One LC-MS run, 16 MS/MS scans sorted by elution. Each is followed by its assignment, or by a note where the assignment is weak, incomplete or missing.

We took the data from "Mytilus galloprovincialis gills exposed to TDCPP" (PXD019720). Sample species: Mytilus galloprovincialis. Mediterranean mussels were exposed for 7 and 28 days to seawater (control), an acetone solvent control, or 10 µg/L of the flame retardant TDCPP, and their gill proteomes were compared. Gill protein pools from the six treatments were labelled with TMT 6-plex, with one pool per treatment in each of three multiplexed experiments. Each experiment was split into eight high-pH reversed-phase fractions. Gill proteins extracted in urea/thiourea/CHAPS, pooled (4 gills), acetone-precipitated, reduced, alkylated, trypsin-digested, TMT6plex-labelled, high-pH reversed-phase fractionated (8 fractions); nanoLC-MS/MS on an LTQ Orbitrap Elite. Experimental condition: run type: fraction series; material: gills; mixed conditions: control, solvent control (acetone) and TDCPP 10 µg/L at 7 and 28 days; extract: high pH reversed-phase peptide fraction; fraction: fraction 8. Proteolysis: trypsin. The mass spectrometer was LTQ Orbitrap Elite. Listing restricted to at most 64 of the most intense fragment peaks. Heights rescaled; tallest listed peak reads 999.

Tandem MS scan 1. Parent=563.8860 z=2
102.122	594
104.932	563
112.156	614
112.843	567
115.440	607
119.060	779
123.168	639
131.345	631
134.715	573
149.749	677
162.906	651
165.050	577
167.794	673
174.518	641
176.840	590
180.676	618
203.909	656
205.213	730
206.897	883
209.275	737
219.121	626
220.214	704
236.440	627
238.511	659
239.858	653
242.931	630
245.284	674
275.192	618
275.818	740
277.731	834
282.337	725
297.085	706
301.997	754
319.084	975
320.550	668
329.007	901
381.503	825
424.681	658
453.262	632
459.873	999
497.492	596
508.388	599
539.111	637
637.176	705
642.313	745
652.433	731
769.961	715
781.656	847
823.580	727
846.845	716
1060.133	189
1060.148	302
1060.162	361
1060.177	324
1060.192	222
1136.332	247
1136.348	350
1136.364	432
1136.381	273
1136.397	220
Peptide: no reliable match

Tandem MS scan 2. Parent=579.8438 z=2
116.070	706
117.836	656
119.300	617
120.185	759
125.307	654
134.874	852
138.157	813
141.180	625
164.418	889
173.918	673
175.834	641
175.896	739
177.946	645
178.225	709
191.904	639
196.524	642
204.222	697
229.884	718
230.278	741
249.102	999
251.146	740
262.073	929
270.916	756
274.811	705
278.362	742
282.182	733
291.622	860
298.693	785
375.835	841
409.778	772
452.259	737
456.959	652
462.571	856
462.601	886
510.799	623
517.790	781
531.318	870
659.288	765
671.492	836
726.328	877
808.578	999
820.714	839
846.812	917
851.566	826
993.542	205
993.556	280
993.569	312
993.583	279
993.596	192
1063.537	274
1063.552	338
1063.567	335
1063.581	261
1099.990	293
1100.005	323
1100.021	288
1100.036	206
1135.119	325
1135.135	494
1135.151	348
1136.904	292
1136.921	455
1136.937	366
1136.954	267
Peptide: not identified

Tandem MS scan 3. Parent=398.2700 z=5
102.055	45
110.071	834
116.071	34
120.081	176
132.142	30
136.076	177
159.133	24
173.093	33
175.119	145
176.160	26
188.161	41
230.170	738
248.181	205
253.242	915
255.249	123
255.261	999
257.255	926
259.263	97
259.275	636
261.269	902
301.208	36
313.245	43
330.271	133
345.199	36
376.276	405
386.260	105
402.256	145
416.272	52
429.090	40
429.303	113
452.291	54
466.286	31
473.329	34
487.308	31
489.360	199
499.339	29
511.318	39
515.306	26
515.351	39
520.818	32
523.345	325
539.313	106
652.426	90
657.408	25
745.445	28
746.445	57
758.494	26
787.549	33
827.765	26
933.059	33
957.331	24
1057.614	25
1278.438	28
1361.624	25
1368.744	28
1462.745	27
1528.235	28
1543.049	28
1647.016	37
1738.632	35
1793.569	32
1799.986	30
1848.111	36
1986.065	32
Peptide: no confident match

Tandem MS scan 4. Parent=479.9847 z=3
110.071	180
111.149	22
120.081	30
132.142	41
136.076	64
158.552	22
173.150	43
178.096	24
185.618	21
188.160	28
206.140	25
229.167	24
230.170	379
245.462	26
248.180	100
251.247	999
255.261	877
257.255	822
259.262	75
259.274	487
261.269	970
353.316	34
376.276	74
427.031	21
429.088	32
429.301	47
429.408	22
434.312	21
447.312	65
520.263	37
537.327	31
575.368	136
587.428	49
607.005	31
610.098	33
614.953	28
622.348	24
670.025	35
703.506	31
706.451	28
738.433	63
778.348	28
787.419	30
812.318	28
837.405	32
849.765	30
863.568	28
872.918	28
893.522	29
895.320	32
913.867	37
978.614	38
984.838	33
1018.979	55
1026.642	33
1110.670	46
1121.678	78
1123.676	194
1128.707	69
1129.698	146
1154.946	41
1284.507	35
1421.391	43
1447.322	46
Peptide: not identified

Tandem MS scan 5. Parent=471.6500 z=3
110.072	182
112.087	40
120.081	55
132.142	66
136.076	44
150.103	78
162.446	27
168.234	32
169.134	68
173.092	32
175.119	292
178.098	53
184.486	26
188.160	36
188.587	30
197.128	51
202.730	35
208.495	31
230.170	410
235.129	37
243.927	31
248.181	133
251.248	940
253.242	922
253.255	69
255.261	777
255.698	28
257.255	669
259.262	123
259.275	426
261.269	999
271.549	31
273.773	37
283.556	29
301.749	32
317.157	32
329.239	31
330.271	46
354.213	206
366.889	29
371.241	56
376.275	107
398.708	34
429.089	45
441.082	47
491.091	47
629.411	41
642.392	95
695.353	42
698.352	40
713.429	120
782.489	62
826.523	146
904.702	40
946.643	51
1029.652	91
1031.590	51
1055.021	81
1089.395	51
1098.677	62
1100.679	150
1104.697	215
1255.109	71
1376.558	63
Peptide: (+229.16)-K(+229.16)LAATVPVR
Est. probability: 80%
What each peak is: {"112.09": "imm R-NH3", "175.12": "y1", "230.17": "whole tag", "354.21": "y3-NH3", "371.24": "y3", "642.39": "y6", "713.43": "y7", "826.52": "y8"}

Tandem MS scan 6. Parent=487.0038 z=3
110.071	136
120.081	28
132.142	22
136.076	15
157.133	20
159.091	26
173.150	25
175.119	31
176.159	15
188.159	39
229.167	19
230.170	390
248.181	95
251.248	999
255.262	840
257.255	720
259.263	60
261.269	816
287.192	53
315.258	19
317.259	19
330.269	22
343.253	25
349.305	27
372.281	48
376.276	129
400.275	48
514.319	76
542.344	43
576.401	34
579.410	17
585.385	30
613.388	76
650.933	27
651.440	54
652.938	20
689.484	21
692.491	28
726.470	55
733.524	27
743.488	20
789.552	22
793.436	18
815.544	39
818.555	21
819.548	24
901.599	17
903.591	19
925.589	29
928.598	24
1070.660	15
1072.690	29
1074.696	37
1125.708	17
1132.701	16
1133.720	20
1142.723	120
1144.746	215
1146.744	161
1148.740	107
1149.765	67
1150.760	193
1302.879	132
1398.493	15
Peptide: (+229.16)-GINVLK(+229.16)K(+229.16)
Est. probability: 90%
Modifications: a TMT 6/10/11-plex tag on the N-terminus, a TMT 6/10/11-plex tag on K6 and a TMT 6/10/11-plex tag on K7; Precursor error: -0.4 ppm; Cleavages seen: 6 of 6; Protein: Dynein axonemal light chain 1 (MGAL_10B006083, A0A8B6GI86); Position in protein: 111-117
What each peak is: {"230.17": "whole tag", "287.19": "b1", "372.28": "a2", "376.28": "y1", "400.28": "b2", "514.32": "b3", "613.39": "b4", "726.47": "b5"}

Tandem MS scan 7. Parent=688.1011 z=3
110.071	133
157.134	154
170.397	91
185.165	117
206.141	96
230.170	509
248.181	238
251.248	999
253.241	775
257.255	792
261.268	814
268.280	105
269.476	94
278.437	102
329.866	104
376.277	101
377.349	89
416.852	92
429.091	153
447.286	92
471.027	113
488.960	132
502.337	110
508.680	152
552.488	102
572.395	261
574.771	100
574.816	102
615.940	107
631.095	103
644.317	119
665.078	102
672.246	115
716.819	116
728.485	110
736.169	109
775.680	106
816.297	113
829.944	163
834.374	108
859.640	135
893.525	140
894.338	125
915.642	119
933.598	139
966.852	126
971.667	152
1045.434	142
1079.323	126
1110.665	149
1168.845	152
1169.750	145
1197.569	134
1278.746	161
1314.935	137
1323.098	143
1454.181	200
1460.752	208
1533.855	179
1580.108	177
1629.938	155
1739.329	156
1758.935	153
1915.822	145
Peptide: (+229.16)-K(+229.16)TLLGPTYGTPVK(+229.16)
Est. probability: 35%
What each peak is: {"230.17": "whole tag", "376.28": "y1", "572.40": "y3", "893.53": "y6", "971.67": "b5", "1169.75": "b7"}

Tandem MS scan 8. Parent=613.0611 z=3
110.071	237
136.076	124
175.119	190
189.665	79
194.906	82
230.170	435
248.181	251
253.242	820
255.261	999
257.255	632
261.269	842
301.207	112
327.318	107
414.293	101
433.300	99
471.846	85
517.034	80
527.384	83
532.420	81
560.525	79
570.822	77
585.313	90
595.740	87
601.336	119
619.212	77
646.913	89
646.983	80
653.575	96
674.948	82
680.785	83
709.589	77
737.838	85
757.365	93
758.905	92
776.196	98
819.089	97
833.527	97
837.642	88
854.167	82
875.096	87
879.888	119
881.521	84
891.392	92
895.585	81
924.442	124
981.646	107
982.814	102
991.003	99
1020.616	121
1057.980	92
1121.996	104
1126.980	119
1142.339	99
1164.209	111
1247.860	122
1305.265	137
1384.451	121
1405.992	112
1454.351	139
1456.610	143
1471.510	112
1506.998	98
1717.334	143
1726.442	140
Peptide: (+229.16)-AIPK(+229.16)VGLVPVTER
Est. probability: 30%
What each peak is: {"175.12": "y1", "230.17": "whole tag", "301.21": "b1", "414.29": "b2", "601.34": "y5"}

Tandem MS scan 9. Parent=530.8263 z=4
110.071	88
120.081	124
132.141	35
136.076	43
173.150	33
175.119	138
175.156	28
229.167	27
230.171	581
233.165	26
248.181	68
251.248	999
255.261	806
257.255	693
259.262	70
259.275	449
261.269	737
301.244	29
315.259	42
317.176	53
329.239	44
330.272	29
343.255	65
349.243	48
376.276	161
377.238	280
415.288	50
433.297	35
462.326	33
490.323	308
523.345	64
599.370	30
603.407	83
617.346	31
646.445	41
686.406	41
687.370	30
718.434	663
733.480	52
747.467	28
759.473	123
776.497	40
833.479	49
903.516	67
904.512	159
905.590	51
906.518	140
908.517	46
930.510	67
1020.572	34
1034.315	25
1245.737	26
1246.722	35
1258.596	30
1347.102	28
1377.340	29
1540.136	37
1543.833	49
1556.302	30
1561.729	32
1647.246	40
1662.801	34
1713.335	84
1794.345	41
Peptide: (+229.16)-FLIDPDGK(+229.16)PFK(+229.16)R
Est. probability: 95%
Modifications: a TMT 6/10/11-plex tag on the N-terminus, a TMT 6/10/11-plex tag on K8 and a TMT 6/10/11-plex tag on K11; Precursor error: -0.1 ppm; Cleavages seen: 7 of 11
What each peak is: {"120.08": "imm F", "175.12": "y1", "230.17": "whole tag", "349.24": "a1", "377.24": "b1", "462.33": "a2", "490.32": "b2", "603.41": "b3", "718.43": "b4", "759.47": "y4-NH3", "776.50": "y4", "930.51": "b6"}

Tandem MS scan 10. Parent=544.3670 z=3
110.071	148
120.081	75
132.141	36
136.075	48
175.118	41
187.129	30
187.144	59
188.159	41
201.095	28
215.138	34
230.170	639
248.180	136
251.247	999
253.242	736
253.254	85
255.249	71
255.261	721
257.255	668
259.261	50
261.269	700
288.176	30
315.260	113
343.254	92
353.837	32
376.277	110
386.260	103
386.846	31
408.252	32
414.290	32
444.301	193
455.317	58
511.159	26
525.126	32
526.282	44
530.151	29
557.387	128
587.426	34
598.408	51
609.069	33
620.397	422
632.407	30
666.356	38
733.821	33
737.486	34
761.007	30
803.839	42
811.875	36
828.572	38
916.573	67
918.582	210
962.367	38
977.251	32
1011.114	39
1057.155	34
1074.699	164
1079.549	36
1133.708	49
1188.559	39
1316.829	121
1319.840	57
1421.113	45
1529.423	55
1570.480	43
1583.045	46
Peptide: (+229.16)-ITIPK(+229.16)PFK(+229.16)
Est. probability: 40%
What each peak is: {"120.08": "imm F", "230.17": "whole tag", "315.26": "a1", "343.25": "b1", "376.28": "y1", "444.30": "b2", "557.39": "b3", "620.40": "y3", "1074.70": "y5"}

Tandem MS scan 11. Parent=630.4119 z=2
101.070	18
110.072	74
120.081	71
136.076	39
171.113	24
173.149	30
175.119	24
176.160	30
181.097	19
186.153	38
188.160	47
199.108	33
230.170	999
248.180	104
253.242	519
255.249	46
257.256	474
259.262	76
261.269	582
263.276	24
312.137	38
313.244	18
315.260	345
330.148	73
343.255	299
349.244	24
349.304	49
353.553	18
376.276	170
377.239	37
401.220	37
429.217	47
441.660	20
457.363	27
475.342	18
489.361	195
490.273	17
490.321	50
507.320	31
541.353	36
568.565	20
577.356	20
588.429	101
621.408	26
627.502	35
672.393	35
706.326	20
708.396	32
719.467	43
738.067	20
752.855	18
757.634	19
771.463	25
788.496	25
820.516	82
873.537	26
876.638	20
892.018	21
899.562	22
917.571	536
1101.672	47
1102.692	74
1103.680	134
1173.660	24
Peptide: (+229.16)-IPTMVIK(+229.16)
Est. probability: 90%
Modifications: a TMT 6/10/11-plex tag on the N-terminus and a TMT 6/10/11-plex tag on K7; Precursor error: +0.3 ppm; Cleavages seen: 6 of 6
What each peak is: {"230.17": "whole tag", "312.14": "internal-PTM-H2O", "315.26": "a1", "330.15": "internal-PTM", "343.26": "b1", "376.28": "y1", "429.22": "internal-PTMV", "489.36": "y2", "541.35": "b3", "588.43": "y3", "621.41": "precursor-H2O 2+", "672.39": "b4", "719.47": "y4", "771.46": "b5", "820.52": "y5", "899.56": "y6-H2O", "917.57": "y6"}

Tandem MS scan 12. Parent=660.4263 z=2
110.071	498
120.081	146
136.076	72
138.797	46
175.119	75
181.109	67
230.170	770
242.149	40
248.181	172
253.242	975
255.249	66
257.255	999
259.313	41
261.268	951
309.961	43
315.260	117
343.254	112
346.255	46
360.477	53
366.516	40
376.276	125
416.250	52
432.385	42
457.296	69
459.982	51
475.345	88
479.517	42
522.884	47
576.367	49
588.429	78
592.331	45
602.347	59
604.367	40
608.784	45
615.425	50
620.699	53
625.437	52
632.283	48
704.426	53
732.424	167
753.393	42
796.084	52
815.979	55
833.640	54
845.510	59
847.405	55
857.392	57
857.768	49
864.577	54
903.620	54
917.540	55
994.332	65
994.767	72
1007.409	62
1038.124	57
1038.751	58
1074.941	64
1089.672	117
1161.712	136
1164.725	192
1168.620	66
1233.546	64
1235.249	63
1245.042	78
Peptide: (+229.16)-LNFQIVK(+229.16)
Est. probability: 70%
What each peak is: {"120.08": "imm F", "230.17": "whole tag", "315.26": "a1", "343.25": "b1", "376.28": "y1", "457.30": "b2", "475.35": "y2", "576.37": "a3", "588.43": "y3", "604.37": "b3", "704.43": "a4", "732.42": "b4", "845.51": "b5"}

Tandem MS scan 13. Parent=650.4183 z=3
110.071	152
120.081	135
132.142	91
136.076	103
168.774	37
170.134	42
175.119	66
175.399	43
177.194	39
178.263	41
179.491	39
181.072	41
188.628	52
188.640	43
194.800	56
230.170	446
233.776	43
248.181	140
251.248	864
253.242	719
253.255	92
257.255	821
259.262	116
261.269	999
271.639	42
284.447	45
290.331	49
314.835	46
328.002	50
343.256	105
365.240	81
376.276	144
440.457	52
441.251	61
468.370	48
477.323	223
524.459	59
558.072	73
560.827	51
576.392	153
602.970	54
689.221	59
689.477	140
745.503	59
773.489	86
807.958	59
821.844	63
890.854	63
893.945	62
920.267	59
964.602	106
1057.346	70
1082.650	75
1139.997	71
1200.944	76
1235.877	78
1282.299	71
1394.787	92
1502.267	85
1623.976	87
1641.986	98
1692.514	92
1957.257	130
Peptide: (+229.16)-GK(+229.16)ELVFQLVTK(+229.16)
Est. probability: 90%
Modifications: a TMT 6/10/11-plex tag on the N-terminus, a TMT 6/10/11-plex tag on K2 and a TMT 6/10/11-plex tag on K11; Precursor error: +0.1 ppm; Cleavages seen: 6 of 10
What each peak is: {"120.08": "imm F", "188.64": "y1 2+", "230.17": "whole tag", "376.28": "y1", "477.32": "y2", "576.39": "y3", "689.48": "y4", "745.50": "a3", "773.49": "b3", "964.60": "y6"}

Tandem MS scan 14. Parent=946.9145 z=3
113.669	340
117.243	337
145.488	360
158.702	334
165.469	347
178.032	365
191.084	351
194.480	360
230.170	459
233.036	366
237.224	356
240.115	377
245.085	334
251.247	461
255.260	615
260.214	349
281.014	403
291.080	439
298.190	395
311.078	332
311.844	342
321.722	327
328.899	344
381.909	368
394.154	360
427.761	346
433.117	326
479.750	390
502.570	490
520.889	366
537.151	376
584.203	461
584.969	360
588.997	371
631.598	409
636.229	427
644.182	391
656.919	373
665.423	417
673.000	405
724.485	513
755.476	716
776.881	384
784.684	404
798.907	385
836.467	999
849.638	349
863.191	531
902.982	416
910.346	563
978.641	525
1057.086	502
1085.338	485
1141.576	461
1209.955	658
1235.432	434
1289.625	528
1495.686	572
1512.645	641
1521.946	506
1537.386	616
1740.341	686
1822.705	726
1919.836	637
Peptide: (+229.16)-K(+229.16)HLLIHEK(+229.16)PIPENTLVNR
Est. probability: 35%
What each peak is: {"230.17": "whole tag", "656.92": "b7-NH3 2+", "665.42": "b7 2+", "724.49": "b2"}

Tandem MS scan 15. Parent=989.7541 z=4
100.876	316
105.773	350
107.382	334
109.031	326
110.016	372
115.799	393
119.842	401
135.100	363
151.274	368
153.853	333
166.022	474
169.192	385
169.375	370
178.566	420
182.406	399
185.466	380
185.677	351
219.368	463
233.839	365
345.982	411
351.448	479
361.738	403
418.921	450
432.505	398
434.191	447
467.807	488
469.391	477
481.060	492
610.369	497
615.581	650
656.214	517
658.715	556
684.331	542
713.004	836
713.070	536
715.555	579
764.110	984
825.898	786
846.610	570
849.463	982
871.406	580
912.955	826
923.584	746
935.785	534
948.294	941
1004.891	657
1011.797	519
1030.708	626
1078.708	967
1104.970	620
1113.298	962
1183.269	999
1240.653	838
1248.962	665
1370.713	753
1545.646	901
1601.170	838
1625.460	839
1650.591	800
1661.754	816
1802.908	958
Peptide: no confident match

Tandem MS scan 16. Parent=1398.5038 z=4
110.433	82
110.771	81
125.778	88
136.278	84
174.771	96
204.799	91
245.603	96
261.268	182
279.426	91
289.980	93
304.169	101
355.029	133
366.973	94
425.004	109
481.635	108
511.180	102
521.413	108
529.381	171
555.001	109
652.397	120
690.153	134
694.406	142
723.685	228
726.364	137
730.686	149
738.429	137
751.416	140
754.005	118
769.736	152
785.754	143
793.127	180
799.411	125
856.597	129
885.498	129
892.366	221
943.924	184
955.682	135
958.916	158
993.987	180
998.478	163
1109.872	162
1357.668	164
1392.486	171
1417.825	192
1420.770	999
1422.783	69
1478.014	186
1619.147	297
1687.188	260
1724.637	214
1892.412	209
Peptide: unassigned